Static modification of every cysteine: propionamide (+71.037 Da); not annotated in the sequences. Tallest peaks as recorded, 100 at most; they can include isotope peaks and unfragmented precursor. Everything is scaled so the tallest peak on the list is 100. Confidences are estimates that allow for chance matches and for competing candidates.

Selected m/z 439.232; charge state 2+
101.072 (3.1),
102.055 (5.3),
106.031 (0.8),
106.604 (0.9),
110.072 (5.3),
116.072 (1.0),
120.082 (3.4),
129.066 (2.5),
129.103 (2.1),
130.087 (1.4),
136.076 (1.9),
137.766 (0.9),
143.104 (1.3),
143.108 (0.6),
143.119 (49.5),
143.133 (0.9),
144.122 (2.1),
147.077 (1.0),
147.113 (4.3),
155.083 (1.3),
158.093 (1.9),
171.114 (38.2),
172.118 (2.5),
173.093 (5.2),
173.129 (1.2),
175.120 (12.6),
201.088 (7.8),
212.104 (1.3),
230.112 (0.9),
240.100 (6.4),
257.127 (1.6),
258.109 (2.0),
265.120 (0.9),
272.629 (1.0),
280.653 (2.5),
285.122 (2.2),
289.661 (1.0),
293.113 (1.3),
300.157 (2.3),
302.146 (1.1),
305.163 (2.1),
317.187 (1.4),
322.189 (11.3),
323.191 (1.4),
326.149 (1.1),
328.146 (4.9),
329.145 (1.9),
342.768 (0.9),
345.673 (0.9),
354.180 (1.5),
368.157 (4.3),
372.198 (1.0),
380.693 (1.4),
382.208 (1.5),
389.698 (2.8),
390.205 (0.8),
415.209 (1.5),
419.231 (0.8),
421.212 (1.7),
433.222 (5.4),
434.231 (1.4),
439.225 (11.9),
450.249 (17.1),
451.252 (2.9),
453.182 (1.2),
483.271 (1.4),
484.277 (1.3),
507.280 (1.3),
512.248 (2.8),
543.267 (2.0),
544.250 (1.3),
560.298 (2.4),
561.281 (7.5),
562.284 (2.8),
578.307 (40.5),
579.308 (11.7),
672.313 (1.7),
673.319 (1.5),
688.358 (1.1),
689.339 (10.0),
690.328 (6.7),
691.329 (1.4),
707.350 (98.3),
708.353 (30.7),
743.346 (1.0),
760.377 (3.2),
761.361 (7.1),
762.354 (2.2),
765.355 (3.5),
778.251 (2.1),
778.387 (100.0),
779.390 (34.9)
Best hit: VAEQQFR
Certainty: 0.99
Also possible: n/a
Modifications: none; Molecular formula: C38H60N12O12; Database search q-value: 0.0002; From protein: ATP-binding protein (SAMN02745219_01082, A0A1M6E0A6); Neutral mass: 876.449 Da; Stretches of unproven order: none
Peak identities:
y6: 778.387
y5: 707.350
a2: 143.119
y4: 578.307
b2: 171.114
y6 isotope: 779.390
y5 isotope: 708.353
y3: 450.249
y1: 175.120
y4 isotope: 579.308
y2: 322.189
y5-H2O: 689.339
internal AE: 201.088
y4-NH3: 561.281
y6-NH3: 761.361
y5-NH3: 690.328
internal EQ-H2O: 240.100
y3-NH3: 433.222
imm. E: 102.055
internal AE-CO: 173.093
imm. F: 120.082
y6-H2O: 760.377
imm. Q: 101.072
y3 isotope: 451.252
y6++: 389.698
y4-NH3 isotope: 562.284
b2 isotope: 172.118
y4-H2O: 560.298
b3: 300.157
y2-NH3: 305.163
a2 isotope: 144.122
internal EQ: 258.109
y1-NH3: 158.093
internal AEQ: 329.145
internal QQ: 257.127
y5++: 354.180
y5-NH3 isotope: 691.329
y2 isotope: 323.191
y6-H2O++: 380.693
y4++: 289.661

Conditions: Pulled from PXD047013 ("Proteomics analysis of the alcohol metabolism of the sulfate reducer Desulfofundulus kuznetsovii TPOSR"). The sample was obtained from Desulfofundulus sp. TPOSR. Experimental condition: strain: TPOSR (DSM 110707); genome: GCF_011393055.1; material: cells; treatment: lactate (20 mM) as electron donor; time: mid-exponential phase. The sample was digested using trypsin. Measured on Orbitrap Exploris 480 (HCD).